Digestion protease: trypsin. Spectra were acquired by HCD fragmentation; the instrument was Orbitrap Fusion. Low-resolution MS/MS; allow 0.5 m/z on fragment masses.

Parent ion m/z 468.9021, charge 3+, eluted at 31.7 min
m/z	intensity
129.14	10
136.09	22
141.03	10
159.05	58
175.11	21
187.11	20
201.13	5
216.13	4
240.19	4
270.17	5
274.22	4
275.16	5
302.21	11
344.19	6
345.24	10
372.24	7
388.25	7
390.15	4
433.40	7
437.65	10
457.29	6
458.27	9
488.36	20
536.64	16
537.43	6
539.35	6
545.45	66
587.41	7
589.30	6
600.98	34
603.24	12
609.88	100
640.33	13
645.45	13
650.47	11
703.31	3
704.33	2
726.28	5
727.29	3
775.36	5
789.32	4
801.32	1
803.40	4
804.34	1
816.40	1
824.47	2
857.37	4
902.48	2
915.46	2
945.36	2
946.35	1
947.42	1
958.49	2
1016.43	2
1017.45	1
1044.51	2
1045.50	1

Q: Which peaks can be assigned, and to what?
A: 175.11: y1; 274.22: y2; 345.24: y3; 458.27: y4; 587.41: y5; 372.24: y6²⁺; 437.65: y7²⁺; 488.36: y8²⁺; 545.45: y9²⁺; 609.88: y10²⁺; 645.45: y11²⁺; 187.11: b2; 947.42: b8; 600.98: y10-H2O²⁺; 159.05: a2

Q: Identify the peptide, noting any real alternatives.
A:
  DAENTMRELAVR 99%